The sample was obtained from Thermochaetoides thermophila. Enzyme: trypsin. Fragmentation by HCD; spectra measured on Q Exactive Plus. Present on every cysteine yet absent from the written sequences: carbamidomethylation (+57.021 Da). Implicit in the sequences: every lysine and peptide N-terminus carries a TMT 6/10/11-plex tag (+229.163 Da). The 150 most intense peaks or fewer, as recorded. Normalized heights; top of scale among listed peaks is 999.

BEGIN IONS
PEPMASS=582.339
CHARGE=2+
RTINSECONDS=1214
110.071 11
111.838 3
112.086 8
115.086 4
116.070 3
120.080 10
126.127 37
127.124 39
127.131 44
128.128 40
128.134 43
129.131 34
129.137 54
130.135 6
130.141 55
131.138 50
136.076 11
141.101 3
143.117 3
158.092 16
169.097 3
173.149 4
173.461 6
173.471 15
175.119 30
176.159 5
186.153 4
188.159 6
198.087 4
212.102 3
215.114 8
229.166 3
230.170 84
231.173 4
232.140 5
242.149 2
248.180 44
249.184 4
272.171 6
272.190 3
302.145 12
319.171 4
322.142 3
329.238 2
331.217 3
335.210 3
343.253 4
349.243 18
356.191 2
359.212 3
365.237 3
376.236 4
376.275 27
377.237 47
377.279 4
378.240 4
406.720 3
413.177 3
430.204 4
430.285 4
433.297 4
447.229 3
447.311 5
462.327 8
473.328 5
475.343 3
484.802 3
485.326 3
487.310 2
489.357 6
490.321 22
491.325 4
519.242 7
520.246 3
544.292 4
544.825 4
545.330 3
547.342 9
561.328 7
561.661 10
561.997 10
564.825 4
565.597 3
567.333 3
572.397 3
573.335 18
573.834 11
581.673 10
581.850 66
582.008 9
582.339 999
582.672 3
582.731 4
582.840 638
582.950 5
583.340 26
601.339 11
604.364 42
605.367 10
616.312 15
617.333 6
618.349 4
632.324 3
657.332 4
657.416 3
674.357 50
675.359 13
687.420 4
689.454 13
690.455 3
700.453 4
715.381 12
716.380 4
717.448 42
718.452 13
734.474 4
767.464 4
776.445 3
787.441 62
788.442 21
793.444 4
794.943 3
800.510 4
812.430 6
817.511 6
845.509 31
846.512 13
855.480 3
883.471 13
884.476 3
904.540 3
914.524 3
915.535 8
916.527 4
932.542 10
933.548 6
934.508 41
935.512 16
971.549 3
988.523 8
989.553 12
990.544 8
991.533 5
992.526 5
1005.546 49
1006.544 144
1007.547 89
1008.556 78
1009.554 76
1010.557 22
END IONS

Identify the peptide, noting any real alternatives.
* FIGGLQSGR (prob. 0.99)

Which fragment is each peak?
112.086: immonium R-NH3
120.080: immonium F
126.127: reporter ion
127.124: reporter ion
127.131: reporter ion
128.128: reporter ion
128.134: reporter ion
129.131: reporter ion
129.137: reporter ion
130.135: reporter ion
130.141: reporter ion
131.138: reporter ion
158.092: y1-NH3
175.119: y1
215.114: y2-NH3
230.170: intact tag
231.173: intact tag M+1
232.140: y2
302.145: y3-NH3
319.171: y3
349.243: a1
356.191: int(GGLQ)
377.237: b1
378.240: b1 M+1
430.204: y4-NH3
447.229: y4
462.327: a2
490.321: b2
491.325: b2 M+1
547.342: b3
573.335: prec-H2O++
573.834: prec-H2O++ M+1
582.339: prec++
582.840: prec++ M+1
583.340: prec++ M+2
604.364: b4
605.367: b4 M+1
617.333: y6
657.332: y7-NH3
674.357: y7
675.359: y7 M+1
689.454: a5
690.455: a5 M+1
717.448: b5
718.452: b5 M+1
787.441: y8
788.442: y8 M+1
817.511: a6
845.509: b6
846.512: b6 M+1
904.540: a7
914.524: b7-H2O
932.542: b7
933.548: b7 M+1
971.549: b8-H2O
989.553: b8

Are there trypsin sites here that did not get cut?
None were missed.